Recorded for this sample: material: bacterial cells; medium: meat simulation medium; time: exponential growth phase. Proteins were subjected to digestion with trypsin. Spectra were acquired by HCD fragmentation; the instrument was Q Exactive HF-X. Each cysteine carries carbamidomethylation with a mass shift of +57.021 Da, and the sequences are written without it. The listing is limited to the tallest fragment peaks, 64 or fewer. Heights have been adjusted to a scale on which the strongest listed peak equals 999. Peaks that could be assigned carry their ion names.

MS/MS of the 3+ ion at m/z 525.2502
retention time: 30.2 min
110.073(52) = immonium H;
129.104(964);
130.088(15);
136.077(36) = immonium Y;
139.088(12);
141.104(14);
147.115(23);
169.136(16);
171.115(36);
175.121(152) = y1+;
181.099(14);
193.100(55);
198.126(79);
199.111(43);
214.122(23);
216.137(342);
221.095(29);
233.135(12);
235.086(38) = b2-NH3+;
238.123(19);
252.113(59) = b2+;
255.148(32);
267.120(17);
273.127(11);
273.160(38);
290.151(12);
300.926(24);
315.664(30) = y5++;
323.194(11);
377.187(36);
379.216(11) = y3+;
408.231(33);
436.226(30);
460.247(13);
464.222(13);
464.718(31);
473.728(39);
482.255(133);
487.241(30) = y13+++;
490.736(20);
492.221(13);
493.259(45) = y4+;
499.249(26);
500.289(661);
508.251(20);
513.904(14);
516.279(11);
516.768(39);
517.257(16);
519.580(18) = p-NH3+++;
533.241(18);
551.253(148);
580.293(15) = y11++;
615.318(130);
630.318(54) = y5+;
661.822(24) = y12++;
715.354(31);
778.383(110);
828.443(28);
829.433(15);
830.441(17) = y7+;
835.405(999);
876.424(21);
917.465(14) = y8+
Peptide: NHYGNASSIHNFGR
Match confidence: 90%
Could also be: none
PTMs: none | Elemental formula: C67H96N24O21 | Monoisotopic mass: 1572.7182 Da | Explained intensity: 12% | Backbone bonds with an ion: 9 of 13 | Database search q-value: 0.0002 | Protein match: cysteine desulfurase (RAK27_16445, A0AAW9K7R8) | Protein's organism: Carnobacterium maltaromaticum
Probably mixed in: SKGYDPIDR [z=2] - b2+ 216.137, b3+ 273.160, y2+ 290.151, b4+ 436.226, y4+ 500.289, b5+ 551.253, y5+ 615.318, y6+ 778.383, y7+ 835.405, b8+ 876.424